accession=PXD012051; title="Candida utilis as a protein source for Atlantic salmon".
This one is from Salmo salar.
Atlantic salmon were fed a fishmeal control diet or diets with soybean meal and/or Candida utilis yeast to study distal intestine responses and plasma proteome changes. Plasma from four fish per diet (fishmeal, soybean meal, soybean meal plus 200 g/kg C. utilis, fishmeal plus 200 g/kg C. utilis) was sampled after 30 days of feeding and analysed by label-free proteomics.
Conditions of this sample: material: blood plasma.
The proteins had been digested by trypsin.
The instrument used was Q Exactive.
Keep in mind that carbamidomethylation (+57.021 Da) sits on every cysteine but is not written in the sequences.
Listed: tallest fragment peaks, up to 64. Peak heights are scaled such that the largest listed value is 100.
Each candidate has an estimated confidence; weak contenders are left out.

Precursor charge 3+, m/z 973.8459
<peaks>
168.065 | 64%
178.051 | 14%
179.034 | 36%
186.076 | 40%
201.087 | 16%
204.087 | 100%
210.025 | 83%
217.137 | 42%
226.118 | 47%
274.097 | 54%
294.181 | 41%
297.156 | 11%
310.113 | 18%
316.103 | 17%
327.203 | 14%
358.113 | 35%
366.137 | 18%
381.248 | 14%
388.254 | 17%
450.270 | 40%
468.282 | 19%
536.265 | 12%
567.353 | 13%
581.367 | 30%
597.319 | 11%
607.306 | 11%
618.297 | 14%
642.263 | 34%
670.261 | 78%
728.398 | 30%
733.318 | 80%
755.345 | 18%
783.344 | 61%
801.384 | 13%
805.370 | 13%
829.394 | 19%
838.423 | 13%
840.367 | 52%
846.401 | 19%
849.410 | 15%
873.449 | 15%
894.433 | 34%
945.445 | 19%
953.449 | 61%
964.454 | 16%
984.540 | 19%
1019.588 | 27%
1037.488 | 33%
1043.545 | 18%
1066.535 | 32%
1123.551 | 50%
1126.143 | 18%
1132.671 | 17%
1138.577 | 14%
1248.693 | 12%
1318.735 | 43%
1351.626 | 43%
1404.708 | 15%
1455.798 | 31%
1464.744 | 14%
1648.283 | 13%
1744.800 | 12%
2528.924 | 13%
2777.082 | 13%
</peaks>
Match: SADMQHLGILGPMIHADIGDKVNIVFK (90%)
PTMs: none
Precursor error: +0.4 ppm
Bond coverage: 11 of 26
Source protein: ferroxidase (cp, A0A1S3KL83)
Protein's organism: Salmo salar
Measured neutral mass: 2918.516 Da
Order taken from the database: S1-H6, P12-I14, A16-D17, G19-V25, F26-K27
Fragment ions: 294.181 = y2; 327.203 = VNI internal; 381.248 = ILGP internal; 642.263 = a6; 670.261 = b6; 728.398 = y13(2+); 755.345 = a7; 783.344 = b7; 840.367 = b8; 894.433 = b17(2+); 953.449 = b9; 1019.588 = y9; 1066.535 = b10; 1123.551 = b11; 1132.671 = y10; 1318.735 = y12; 1455.798 = y13; 1464.744 = b14